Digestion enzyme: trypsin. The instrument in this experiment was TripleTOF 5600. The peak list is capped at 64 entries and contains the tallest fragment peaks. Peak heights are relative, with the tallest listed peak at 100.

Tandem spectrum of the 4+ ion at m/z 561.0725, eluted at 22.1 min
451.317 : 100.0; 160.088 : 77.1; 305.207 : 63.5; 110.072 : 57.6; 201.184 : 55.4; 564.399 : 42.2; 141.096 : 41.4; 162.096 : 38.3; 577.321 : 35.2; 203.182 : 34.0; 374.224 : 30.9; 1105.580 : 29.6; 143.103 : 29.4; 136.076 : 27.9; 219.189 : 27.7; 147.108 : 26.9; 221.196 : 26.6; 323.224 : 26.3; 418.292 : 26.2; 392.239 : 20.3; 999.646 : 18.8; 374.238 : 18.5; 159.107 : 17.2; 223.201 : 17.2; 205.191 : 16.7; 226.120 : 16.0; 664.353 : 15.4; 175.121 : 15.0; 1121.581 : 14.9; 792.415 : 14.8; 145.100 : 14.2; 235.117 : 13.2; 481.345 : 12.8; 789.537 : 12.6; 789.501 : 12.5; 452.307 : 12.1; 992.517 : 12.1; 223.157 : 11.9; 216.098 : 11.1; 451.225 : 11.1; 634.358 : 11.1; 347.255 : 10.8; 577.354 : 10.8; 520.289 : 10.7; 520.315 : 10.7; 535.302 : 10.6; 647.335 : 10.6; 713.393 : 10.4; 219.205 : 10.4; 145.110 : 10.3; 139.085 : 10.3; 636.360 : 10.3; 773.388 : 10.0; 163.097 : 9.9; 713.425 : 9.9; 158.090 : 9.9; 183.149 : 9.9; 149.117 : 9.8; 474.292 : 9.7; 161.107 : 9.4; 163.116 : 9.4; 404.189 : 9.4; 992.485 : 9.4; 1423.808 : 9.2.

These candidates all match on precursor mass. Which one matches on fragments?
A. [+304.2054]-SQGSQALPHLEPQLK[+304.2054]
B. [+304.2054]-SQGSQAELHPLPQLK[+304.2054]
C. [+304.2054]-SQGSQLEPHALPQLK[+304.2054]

Pick B, [+304.2054]-SQGSQAELHPLPQLK[+304.2054].

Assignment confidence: almost certain
Fragment assignments: 110.072 -> imm(H) | 392.239 -> b1+ | 451.225 -> int(AELH) | 451.317 -> y1+ | 564.399 -> y2+ | 577.321 -> b3+ | 636.360 -> a4+ | 647.335 -> b4-NH3+ | 664.353 -> b4+ | 789.501 -> y4+ | 792.415 -> b5+ | 992.485 -> b7+ | 999.646 -> y6+ | 1105.580 -> b8+